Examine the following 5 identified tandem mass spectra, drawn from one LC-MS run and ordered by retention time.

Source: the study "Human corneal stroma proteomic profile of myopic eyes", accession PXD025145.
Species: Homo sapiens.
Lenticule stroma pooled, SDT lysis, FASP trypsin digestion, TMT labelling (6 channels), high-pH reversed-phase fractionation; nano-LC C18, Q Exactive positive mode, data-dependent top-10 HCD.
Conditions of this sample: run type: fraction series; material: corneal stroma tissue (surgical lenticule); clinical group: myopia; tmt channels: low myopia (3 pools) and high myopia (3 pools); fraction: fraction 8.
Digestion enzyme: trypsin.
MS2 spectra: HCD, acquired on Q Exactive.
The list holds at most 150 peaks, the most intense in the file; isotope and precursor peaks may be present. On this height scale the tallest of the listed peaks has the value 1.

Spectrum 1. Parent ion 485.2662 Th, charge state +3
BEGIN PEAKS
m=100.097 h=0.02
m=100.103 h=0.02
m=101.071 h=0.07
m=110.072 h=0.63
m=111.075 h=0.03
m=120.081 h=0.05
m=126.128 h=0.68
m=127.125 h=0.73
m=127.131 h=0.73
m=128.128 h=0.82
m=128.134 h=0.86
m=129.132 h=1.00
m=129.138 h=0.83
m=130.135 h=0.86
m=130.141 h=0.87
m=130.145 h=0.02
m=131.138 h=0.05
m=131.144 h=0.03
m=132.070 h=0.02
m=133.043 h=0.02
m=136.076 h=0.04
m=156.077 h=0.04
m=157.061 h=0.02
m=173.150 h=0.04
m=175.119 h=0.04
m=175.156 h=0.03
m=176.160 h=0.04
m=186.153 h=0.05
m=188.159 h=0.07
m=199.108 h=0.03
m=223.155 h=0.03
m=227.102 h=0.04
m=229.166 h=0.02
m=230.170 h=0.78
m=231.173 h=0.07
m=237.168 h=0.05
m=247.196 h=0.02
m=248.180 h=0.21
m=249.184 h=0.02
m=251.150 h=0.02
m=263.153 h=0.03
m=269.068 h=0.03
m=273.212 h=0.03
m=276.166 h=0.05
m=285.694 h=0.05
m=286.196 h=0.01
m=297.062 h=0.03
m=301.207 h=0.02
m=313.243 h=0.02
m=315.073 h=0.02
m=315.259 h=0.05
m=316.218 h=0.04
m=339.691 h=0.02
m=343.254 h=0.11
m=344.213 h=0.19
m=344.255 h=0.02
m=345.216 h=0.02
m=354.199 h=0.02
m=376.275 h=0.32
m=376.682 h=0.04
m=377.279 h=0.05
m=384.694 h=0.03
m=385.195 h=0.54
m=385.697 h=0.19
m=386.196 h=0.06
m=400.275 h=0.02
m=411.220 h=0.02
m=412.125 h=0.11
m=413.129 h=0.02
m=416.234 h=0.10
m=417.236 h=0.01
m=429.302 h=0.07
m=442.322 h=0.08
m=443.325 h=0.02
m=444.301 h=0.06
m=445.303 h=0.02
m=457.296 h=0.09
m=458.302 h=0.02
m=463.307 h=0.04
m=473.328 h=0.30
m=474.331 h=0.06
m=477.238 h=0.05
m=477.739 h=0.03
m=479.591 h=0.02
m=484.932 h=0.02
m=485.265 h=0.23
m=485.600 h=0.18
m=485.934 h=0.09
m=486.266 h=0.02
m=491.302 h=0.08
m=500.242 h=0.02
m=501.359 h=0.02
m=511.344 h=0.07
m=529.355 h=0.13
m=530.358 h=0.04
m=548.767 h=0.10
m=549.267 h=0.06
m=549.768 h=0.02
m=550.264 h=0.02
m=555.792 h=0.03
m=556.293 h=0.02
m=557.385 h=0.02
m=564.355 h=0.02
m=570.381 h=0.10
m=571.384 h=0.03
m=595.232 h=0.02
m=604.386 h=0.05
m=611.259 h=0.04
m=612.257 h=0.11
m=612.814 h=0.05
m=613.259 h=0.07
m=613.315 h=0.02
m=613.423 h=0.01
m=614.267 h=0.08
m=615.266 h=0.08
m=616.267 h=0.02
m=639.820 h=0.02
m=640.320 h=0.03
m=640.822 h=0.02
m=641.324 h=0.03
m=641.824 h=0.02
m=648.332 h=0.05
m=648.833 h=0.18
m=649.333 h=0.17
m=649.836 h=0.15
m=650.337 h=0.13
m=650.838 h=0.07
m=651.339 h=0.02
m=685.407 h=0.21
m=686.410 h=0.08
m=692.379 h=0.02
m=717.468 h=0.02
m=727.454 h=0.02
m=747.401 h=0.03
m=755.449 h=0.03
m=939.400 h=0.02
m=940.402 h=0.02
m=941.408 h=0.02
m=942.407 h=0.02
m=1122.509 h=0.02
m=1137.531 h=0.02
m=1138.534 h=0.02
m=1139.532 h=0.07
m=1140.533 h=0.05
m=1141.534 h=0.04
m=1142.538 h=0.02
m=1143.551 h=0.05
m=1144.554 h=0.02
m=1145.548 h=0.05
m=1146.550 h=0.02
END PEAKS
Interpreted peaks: 376.275: y1, 473.328: y2, 237.168: y2++, 747.401: y4, 555.792: y7++, 344.213: b1, 457.296: b2, 570.381: b3, 316.218: a1, 429.302: a2, 479.591: parent-NH3+++, 485.265: parent+++, 133.043: imm(C(cam)), 230.170: whole tag, 126.128: reporter ion, 127.125: reporter ion, 127.131: reporter ion, 128.128: reporter ion, 128.134: reporter ion, 129.132: reporter ion, 129.138: reporter ion, 130.135: reporter ion, 130.141: reporter ion, 130.145: reporter ion, 131.138: reporter ion, 131.144: reporter ion, 231.173: whole tag isotope, 345.216: b1 isotope, 377.279: y1 isotope, 458.302: b2 isotope, 474.331: y2 isotope, 485.600: parent+++ isotope, 485.934: parent+++ 2nd isotope, 486.266: parent+++ 3rd isotope, 556.293: y7++ isotope, 571.384: b3 isotope
Suggested sequence: [+229.1629]-NILDNC[+57.0215]PK[+229.1629] plus a sodium ion in place of a proton (+21.982 Da), site not determined 0.90

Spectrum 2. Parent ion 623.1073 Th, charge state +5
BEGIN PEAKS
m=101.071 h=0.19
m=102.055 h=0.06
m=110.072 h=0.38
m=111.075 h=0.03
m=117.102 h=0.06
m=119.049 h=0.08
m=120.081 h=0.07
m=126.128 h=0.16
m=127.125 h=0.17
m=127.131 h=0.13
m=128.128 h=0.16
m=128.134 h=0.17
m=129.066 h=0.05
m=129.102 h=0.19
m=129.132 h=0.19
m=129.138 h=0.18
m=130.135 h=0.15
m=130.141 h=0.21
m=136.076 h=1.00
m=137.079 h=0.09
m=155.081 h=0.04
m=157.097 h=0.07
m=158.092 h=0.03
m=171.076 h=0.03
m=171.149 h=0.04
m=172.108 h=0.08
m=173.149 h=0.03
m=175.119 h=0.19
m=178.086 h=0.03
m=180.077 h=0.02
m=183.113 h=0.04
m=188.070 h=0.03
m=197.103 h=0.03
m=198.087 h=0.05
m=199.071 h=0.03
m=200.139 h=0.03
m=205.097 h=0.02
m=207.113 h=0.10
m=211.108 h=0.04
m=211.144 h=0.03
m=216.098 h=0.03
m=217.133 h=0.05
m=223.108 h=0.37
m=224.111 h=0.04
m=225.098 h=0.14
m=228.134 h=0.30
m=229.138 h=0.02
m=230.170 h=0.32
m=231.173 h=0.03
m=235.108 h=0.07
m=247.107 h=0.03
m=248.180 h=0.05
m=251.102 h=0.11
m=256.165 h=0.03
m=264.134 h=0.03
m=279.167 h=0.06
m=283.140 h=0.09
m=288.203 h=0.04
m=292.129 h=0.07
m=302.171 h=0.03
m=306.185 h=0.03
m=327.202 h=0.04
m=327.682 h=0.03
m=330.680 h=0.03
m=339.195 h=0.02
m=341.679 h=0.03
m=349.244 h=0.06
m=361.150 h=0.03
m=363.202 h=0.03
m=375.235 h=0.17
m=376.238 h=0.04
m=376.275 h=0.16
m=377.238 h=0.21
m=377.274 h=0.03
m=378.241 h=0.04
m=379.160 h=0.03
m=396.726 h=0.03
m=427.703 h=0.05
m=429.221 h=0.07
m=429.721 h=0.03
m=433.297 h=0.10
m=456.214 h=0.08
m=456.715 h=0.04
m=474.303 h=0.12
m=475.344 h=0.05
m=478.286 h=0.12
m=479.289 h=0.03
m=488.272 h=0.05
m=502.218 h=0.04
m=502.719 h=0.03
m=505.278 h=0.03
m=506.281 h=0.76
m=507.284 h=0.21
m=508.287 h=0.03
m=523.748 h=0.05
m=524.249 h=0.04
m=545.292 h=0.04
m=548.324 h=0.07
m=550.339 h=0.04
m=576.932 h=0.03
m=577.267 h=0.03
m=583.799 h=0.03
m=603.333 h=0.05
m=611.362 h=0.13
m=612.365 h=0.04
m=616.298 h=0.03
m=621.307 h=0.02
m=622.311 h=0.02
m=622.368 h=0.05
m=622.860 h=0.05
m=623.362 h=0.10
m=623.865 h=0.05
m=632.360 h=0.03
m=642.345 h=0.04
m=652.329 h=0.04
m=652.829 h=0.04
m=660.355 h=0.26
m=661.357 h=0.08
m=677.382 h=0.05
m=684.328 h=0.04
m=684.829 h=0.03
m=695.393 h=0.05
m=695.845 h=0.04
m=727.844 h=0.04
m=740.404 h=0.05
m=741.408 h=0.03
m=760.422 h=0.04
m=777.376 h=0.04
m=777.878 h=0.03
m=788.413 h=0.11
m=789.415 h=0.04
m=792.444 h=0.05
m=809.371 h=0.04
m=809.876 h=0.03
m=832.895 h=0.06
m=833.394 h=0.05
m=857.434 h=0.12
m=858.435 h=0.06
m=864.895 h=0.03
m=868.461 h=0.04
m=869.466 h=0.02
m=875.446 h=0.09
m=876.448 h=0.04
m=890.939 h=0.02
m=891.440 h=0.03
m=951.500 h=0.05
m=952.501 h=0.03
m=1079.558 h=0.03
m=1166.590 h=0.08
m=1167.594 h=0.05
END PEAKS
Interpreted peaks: 175.119: y1, 288.203: y2, 375.235: y3, 474.303: y4, 611.362: y5, 306.185: y5++, 740.404: y6, 868.461: y7, 684.328: y11++, 727.844: y12++, 809.371: y13++, 377.238: b1, 506.281: b2, 603.333: b3, 660.355: b4, 788.413: b5, 875.446: b6, 158.092: y1-NH3, 951.500: y8-CH4SO, 1079.558: y9-CH4SO, 1166.590: y10-CH4SO, 652.329: y11-CH4SO++, 695.845: y12-CH4SO++, 777.376: y13-CH4SO++, 864.895: y14-NH3++, 488.272: b2-H2O, 642.345: b4-H2O, 857.434: b6-H2O, 349.244: a1, 478.286: a2, 632.360: a4, 760.422: a5, 129.066: int. AG, 129.102: int. GV-CO, 155.081: int. PG, 157.097: int. GV, 197.103: int. SH-CO, 198.087: int. QS-H2O, 200.139: int. VQ-CO, 207.113: int. YA-CO, 216.098: int. QS, 223.108: int. SY-CO, 225.098: int. SH, 228.134: int. VQ, 235.108: int. YA, 251.102: int. SY, 256.165: int. GVV, 264.134: int. QY-CO, 283.140: int. PGQ, 292.129: int. QY, 327.202: int. VVQ, 361.150: int. QSY-H2O, 379.160: int. QSY, 101.071: imm(Q), 102.055: imm(E), 110.072: imm(H), 120.081: imm(F), 136.076: imm(Y), 230.170: whole tag, 126.128: reporter ion, 127.125: reporter ion, 127.131: reporter ion, 128.128: reporter ion, 128.134: reporter ion, 129.132: reporter ion, 129.138: reporter ion, 130.135: reporter ion, 130.141: reporter ion, 111.075: imm(H) isotope, 137.079: imm(Y) isotope, 224.111: int. SY-CO isotope, 229.138: int. VQ isotope, 231.173: whole tag isotope, 376.238: y3 isotope, 378.241: b1 isotope, 479.289: a2 isotope, 507.284: b2 isotope, 508.287: b2 2nd isotope, 612.365: y5 isotope, 652.829: y11-CH4SO++ isotope, 661.357: b4 isotope, 684.829: y11++ isotope, 741.408: y6 isotope, 777.878: y13-CH4SO++ isotope, 789.415: b5 isotope, 809.876: y13++ isotope, 858.435: b6-H2O isotope, 869.466: y7 isotope, 876.448: b6 isotope, 952.501: y8-CH4SO isotope, 1167.594: y10-CH4SO isotope
Suggested sequence: [+229.1629]-FEPGQSYAGVVQYSHSQM[+15.9949]QEHVSLR picked at isotope +2 0.95
Molecular formula: C133[13C]4H206N37[15N]O43S | Backbone bonds with an ion: 16 of 24

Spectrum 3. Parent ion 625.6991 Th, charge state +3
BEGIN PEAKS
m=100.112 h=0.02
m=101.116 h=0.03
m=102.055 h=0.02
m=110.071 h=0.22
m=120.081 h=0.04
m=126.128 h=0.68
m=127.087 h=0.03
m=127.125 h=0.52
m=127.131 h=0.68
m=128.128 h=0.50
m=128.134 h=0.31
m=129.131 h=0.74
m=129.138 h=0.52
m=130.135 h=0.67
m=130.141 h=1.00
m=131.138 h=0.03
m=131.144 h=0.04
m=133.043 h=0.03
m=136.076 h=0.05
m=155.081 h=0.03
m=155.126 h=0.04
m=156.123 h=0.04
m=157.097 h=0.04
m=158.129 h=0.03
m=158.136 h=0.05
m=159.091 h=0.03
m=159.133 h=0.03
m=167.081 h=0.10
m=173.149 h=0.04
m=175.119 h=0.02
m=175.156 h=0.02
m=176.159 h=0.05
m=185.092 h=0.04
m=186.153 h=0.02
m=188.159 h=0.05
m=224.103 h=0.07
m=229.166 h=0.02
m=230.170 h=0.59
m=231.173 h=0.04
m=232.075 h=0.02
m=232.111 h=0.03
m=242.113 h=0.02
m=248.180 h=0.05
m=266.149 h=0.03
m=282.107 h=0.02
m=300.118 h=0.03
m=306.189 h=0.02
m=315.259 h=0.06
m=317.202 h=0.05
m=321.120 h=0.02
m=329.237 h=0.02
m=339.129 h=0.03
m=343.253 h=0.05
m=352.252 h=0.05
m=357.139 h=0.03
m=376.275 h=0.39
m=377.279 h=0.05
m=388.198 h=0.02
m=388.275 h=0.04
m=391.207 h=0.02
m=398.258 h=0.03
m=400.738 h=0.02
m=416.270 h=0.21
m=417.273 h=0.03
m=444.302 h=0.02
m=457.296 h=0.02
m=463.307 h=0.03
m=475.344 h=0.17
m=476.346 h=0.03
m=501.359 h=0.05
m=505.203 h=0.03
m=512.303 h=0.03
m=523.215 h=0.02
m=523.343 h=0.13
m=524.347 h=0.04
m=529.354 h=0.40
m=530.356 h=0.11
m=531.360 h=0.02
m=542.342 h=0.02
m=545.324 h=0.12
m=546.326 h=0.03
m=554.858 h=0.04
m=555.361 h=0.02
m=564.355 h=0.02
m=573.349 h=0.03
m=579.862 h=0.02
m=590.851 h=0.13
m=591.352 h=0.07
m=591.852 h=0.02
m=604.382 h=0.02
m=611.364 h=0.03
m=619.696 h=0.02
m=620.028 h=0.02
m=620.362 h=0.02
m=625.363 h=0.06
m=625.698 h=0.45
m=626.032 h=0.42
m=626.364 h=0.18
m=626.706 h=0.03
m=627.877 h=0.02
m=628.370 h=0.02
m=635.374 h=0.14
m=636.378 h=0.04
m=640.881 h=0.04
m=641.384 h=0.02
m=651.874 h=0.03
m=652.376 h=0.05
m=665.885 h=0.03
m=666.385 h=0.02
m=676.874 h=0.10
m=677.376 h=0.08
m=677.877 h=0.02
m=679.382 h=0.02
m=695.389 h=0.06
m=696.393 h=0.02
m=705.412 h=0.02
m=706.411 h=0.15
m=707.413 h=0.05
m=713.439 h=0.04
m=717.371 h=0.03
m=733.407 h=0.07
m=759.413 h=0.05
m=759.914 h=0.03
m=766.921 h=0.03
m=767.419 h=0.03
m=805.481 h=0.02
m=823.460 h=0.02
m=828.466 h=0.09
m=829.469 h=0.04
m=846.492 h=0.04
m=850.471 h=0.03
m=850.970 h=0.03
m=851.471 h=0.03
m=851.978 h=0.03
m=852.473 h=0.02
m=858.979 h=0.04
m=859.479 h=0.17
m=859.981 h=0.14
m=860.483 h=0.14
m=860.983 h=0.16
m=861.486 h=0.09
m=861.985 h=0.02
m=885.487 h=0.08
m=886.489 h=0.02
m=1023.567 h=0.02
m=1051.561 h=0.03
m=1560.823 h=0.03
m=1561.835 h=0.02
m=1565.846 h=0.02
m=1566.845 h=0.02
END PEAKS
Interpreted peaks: 376.275: y1, 523.343: y2, 717.371: y4, 651.874: y7++, 766.921: y9++, 343.253: b1, 444.302: b2, 573.349: b3, 579.862: b6++, 676.874: b8++, 315.259: a1, 619.696: parent-H2O+++, 625.698: parent+++, 102.055: imm(E), 120.081: imm(F), 230.170: whole tag, 126.128: reporter ion, 127.125: reporter ion, 127.131: reporter ion, 128.128: reporter ion, 128.134: reporter ion, 129.131: reporter ion, 129.138: reporter ion, 130.135: reporter ion, 130.141: reporter ion, 131.138: reporter ion, 131.144: reporter ion, 231.173: whole tag isotope, 377.279: y1 isotope, 524.347: y2 isotope, 620.028: parent-H2O+++ isotope, 620.362: parent-H2O+++ 2nd isotope, 626.032: parent+++ isotope, 626.364: parent+++ 2nd isotope, 652.376: y7++ isotope, 677.376: b8++ isotope, 677.877: b8++ 2nd isotope, 767.419: y9++ isotope
Suggested sequence: [+229.1629]-ITEIK[+229.1629]DGDFK[+229.1629] with a sodium ion in place of a proton (+21.982 Da) (unlocalised) 0.90

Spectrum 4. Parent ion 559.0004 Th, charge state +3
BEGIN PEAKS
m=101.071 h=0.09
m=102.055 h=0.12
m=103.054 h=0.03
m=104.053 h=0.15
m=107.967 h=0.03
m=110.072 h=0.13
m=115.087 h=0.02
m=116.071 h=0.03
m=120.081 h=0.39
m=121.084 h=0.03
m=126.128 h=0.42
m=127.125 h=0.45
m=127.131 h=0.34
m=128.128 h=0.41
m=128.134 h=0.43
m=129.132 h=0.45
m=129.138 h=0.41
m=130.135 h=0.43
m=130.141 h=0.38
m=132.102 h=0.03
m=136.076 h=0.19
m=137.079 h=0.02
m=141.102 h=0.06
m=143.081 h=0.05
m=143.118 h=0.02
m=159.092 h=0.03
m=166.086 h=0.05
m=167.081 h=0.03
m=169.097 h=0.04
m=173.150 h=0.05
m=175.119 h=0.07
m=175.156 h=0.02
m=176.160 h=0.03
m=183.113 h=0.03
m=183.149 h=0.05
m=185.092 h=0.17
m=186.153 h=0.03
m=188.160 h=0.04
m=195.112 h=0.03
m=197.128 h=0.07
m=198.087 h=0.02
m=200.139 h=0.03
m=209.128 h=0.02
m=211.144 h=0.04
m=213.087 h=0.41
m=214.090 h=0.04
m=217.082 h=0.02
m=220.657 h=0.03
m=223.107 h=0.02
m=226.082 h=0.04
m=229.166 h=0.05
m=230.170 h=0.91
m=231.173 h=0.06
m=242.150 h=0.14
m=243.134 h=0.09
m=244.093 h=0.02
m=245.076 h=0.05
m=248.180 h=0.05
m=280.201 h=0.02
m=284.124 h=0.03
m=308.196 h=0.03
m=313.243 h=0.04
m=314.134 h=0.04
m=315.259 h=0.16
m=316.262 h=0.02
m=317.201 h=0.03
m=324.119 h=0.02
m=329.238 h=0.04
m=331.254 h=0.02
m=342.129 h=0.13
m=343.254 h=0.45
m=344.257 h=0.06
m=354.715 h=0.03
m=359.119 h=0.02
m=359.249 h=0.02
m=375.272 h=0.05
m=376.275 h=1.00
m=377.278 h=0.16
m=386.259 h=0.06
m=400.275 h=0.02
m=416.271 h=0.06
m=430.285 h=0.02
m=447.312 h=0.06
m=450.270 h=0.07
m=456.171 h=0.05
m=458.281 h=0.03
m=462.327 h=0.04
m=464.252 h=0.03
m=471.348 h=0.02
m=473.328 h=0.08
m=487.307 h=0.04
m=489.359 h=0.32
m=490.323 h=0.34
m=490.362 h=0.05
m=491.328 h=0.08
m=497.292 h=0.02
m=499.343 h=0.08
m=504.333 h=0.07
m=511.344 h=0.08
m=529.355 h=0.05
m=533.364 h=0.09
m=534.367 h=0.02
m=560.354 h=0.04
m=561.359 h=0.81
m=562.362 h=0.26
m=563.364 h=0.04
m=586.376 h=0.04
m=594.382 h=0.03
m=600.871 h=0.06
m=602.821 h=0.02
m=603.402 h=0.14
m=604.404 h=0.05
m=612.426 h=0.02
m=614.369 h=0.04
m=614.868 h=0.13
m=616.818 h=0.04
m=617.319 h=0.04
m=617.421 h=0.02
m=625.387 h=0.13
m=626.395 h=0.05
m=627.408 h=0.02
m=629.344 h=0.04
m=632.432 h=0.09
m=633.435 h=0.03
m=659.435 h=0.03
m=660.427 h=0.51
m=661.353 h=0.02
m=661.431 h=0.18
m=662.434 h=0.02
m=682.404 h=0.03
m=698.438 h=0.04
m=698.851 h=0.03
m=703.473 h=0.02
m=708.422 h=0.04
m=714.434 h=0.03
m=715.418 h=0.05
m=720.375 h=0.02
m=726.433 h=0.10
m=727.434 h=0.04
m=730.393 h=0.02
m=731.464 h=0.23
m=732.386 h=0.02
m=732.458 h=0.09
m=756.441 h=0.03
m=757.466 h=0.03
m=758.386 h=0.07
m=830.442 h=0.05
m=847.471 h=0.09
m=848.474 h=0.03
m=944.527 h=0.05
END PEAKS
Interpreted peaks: 376.275: y1, 489.359: y2, 603.402: y3, 847.471: y5, 944.527: y6, 343.254: b1, 490.323: b2, 561.359: b3, 660.427: b4, 731.464: b5, 359.249: y1-NH3, 471.348: y2-H2O, 586.376: y3-NH3, 714.434: y4-H2O, 715.418: y4-NH3, 830.442: y5-NH3, 464.252: y6-NH3++, 315.259: a1, 462.327: a2, 533.364: a3, 632.432: a4, 703.473: a5, 141.102: int. AP-CO, 169.097: int. AP, 185.092: int. PN[+0.9840]-CO, 213.087: int. PN[+0.9840], 217.082: int. N[+0.9840]Q[+0.9840]-CO, 242.150: int. AVA, 244.093: int. Q[+0.9840]N, 245.076: int. N[+0.9840]Q[+0.9840], 284.124: int. APN[+0.9840], 342.129: int. PN[+0.9840]Q[+0.9840], 359.119: int. N[+0.9840]Q[+0.9840]N, 456.171: int. PN[+0.9840]Q[+0.9840]N, 120.081: imm(F), 230.170: whole tag, 126.128: reporter ion, 127.125: reporter ion, 127.131: reporter ion, 128.128: reporter ion, 128.134: reporter ion, 129.132: reporter ion, 129.138: reporter ion, 130.135: reporter ion, 130.141: reporter ion, 121.084: imm(F) isotope, 214.090: int. PN[+0.9840] isotope, 231.173: whole tag isotope, 316.262: a1 isotope, 344.257: b1 isotope, 377.278: y1 isotope, 490.362: y2 isotope, 491.328: b2 isotope, 534.367: a3 isotope, 562.362: b3 isotope, 563.364: b3 2nd isotope, 604.404: y3 isotope, 633.435: a4 isotope, 661.431: b4 isotope, 662.434: b4 2nd isotope, 848.474: y5 isotope
Suggested sequence: [+229.1629]-LFAVAPN[+0.9840]Q[+0.9840]NLK[+229.1629] 0.95
Molecular formula: C72[13C]8H129N15[15N]2O21 | Backbone bonds with an ion: 9 of 10

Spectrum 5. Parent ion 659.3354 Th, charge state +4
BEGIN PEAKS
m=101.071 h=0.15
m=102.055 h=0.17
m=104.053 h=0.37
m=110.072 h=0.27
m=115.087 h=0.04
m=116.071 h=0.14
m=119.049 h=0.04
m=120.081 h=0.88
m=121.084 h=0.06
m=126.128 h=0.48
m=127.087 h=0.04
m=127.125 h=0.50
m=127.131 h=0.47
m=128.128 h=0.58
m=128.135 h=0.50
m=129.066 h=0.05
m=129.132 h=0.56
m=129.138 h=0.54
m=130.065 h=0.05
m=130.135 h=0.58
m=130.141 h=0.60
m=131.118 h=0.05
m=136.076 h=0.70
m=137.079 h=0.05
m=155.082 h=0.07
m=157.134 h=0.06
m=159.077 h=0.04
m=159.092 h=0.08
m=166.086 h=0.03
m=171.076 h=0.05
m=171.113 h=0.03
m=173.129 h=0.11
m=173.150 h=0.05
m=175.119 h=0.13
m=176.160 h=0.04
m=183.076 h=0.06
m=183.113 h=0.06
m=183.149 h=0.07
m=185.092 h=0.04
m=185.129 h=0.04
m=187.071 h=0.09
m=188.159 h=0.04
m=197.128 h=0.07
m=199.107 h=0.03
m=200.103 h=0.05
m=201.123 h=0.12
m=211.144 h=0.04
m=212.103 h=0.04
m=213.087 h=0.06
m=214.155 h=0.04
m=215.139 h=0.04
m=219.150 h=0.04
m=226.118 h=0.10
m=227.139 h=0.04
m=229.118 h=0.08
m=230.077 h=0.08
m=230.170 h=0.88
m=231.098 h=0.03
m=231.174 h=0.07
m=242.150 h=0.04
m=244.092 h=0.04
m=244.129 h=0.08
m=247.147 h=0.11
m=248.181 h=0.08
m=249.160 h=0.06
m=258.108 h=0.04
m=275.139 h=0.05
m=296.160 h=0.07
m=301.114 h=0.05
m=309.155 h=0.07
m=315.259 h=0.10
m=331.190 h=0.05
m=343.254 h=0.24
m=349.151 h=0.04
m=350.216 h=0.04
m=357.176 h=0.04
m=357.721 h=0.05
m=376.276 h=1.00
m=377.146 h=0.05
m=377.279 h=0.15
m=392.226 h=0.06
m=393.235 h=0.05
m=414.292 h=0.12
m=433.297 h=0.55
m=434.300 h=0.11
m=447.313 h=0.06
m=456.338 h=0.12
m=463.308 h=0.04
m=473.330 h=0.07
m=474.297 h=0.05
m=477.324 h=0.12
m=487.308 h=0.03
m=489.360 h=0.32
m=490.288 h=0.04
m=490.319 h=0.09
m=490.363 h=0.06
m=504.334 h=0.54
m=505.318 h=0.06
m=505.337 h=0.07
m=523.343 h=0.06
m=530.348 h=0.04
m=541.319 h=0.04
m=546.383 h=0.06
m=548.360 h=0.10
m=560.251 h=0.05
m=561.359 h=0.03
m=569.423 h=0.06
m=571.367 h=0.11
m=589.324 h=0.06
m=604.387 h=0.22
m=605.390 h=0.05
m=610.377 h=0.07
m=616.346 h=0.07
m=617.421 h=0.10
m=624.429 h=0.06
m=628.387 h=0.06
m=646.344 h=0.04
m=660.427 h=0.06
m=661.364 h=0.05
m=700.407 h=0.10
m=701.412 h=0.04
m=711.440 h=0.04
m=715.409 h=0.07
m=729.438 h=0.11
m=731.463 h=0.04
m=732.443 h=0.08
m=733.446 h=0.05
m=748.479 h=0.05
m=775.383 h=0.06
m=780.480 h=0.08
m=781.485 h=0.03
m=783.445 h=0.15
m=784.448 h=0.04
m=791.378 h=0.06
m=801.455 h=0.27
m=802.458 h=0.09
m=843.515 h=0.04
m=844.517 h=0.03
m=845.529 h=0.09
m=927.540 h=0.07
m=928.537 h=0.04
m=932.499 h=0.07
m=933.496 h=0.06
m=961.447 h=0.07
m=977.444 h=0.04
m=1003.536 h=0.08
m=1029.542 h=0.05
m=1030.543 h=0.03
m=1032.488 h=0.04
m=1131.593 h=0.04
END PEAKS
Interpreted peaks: 376.276: y1, 433.297: y2, 504.334: y3, 617.421: y4, 780.480: y5, 343.254: b1, 474.297: b2, 589.324: b3, 646.344: b4, 775.383: b5, 961.447: b7, 1032.488: b8, 487.308: y3-NH3, 315.259: a1, 230.077: int. DGG, 242.150: int. IAG, 258.108: int. GEA, 377.146: int. DGGF, 102.055: imm(E), 104.053: imm(M), 120.081: imm(F), 136.076: imm(Y), 230.170: whole tag, 126.128: reporter ion, 127.125: reporter ion, 127.131: reporter ion, 128.128: reporter ion, 128.135: reporter ion, 129.132: reporter ion, 129.138: reporter ion, 130.135: reporter ion, 130.141: reporter ion, 121.084: imm(F) isotope, 137.079: imm(Y) isotope, 231.174: whole tag isotope, 377.279: y1 isotope, 434.300: y2 isotope, 505.337: y3 isotope, 781.485: y5 isotope
Suggested sequence: [+229.1629]-IMN[+0.9840]GEADAM[+15.9949]SLDGGFVYIAGK[+229.1629] 0.98
Molecular formula: C110[13C]8H186N24[15N]2O37S2 | Backbone bonds with an ion: 12 of 20